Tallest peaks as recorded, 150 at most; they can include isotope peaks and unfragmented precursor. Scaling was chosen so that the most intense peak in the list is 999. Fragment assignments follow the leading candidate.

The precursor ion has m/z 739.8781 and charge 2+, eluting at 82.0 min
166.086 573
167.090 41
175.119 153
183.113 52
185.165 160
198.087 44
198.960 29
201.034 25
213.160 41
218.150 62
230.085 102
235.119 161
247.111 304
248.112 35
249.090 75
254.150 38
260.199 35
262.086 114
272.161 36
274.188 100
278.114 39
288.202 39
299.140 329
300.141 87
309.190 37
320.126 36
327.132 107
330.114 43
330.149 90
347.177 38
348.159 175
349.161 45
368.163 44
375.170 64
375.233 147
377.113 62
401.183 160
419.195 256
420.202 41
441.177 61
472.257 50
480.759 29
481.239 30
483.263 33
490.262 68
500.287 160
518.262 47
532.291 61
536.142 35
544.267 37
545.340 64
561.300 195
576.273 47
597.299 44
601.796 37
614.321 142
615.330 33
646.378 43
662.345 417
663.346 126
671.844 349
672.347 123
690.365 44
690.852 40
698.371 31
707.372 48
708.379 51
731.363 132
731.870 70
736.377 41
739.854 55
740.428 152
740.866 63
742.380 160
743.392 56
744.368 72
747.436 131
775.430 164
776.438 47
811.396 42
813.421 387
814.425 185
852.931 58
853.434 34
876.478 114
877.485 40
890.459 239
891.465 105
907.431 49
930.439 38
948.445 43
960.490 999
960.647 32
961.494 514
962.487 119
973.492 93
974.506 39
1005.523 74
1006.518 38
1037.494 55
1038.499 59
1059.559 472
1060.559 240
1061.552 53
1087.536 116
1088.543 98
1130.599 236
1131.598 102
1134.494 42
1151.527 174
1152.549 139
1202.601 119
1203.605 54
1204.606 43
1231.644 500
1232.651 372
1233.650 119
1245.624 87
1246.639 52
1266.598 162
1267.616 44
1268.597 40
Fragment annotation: y1 = 175.119, y2 = 288.202, y5 = 545.340, y7 = 747.436, y8 = 876.478, y9 = 1005.523, y10 = 1152.549, y12 = 1266.598, b2 = 213.160, y12-CH4SO = 1202.601, b4-H2O = 309.190, a2 = 185.165, p-NH3++ = 731.363, p-NH3++ 13C = 731.870, y8 13C = 877.485, y9 13C = 1006.518, y12-CH4SO 13C = 1203.605, y12-CH4SO 13C2 = 1204.606
Candidates: {"VLGGM(ox)EETTTGVIR": "highly likely"}
Formula: C61H107N17O23S | Mass error: -2.0 ppm | Intensity explained: 11% | Bond coverage: 8 of 13 | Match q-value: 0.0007 | Protein: Adenosylhomocysteinase (ahcY, O67240) | Neutral mass: 1477.742 Da | Order not shown by the fragments: V1-L2, T10-V12
Likely co-fragmented peptide: VM(ox)TAVFAQNPEVR (2+, m/z 739.38): b2 = 247.111, y2 = 274.188, b3 = 348.159, b4 = 419.195, b5 = 518.262, y5 = 614.321, y6 = 742.380, y7 = 813.421, y8 = 960.490, y9 = 1059.559, y10 = 1130.599, y11 = 1231.644

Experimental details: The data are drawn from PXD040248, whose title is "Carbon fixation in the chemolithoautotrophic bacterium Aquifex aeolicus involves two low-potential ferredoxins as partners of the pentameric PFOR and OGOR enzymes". The sample is from Aquifex aeolicus. Conditions of this sample: strain: VF5; material: cells; medium: SME mineral medium with H2/CO2 and thiosulfate; time: late exponential phase; extract: soluble fraction. The digest was prepared with trypsin. Recorded with HCD fragmentation (instrument: Q Exactive).